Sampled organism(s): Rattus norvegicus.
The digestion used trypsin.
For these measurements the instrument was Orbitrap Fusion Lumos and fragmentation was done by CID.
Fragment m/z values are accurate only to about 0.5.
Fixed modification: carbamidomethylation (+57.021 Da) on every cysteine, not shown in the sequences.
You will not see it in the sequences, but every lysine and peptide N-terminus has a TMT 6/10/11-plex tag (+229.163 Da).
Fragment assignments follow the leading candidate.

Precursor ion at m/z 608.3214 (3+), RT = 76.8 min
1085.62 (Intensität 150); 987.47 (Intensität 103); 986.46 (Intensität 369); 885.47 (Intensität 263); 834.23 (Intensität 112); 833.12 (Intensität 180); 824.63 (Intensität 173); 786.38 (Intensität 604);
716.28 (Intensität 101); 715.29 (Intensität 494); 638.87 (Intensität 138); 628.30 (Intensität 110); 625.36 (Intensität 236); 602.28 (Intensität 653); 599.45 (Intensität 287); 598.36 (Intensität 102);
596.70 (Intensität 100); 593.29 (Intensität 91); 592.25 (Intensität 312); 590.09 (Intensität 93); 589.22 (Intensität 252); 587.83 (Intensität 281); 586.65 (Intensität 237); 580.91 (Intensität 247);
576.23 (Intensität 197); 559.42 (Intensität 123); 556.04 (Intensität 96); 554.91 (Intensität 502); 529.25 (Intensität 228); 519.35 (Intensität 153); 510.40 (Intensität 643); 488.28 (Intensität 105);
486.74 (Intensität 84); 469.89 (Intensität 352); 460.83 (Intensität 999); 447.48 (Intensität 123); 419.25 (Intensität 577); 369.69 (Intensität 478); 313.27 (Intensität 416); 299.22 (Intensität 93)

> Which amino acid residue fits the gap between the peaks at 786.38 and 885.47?
A difference of 99.09 is observed; it matches valine (V), residue mass 99.07.

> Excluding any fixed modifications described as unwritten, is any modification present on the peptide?
No, none.

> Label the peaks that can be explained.
y4 = 529.25; y5 = 628.30; y6 = 715.29; y7 = 786.38; y8 = 885.47; y9 = 986.46; y10 = 1085.62; b3 = 488.28; b4 = 625.36; b4^2+ = 313.27; b5^2+ = 369.69; b6^2+ = 419.25; b7^2+ = 469.89; b8^2+ = 519.35; b9^2+ = 554.91; b10^2+ = 598.36; b7-H2O^2+ = 460.83; b8-H2O^2+ = 510.40; b11-H2O^2+ = 638.87; precursor-H2O^3+ = 602.28; y6 13C = 716.28; y9 13C = 987.47

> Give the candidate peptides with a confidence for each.
NSGHIVTVASVCGHR
P(correct): 99%
Also possible: none

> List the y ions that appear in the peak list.
y4, y5, y6, y7, y8, y9 and y10.

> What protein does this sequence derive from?
17-beta-hydroxysteroid dehydrogenase 13 (Hsd17b13, Q5M875), residues 163 to 177.

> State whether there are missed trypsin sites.
None were missed.